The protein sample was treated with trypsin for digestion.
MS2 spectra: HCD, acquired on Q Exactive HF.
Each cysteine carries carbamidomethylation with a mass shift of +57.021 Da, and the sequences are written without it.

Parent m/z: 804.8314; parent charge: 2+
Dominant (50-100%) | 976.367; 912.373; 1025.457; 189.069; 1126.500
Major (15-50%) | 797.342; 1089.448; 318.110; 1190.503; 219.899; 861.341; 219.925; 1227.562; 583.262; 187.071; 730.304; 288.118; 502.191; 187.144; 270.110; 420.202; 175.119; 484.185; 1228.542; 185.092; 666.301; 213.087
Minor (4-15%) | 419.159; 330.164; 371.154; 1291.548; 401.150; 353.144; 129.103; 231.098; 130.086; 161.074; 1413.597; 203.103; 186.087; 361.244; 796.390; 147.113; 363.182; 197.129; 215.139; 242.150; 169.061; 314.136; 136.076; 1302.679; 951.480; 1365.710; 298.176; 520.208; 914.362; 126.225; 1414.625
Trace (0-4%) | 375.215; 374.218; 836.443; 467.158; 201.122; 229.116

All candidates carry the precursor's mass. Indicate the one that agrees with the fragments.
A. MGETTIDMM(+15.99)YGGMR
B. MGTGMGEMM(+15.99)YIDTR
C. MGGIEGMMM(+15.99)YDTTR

MGETTIDMM(+15.99)YGGMR, choice A.

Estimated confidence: probable, 95%
Annotation: 976.367 = y8; 912.373 = y8-CH4SO; 1025.457 = y9-CH4SO; 189.069 = b2; 1126.500 = y10-CH4SO; 797.342 = y7-CH4SO; 1089.448 = y9; 318.110 = b3; 1190.503 = y10; 861.341 = y7; 583.262 = y5; 187.071 = int(GE); 730.304 = y6; 288.118 = int(GET); 502.191 = b5-H2O; 187.144 = int(TI-CO); 270.110 = int(GET-H2O); 420.202 = y4; 175.119 = y1; 185.092 = int(TT-H2O); 666.301 = y6-CH4SO; 213.087 = int(ET-H2O); 419.159 = b4; 330.164 = int(TID); 1291.548 = y11; 401.150 = b4-H2O; 231.098 = int(ET); 161.074 = a2; 203.103 = int(TT); 363.182 = y3; 197.129 = int(TI-H2O); 215.139 = int(TI); 169.061 = int(GE-H2O); 136.076 = imm Y; 520.208 = b5; 201.122 = int(ID-CO); 229.116 = int(ID)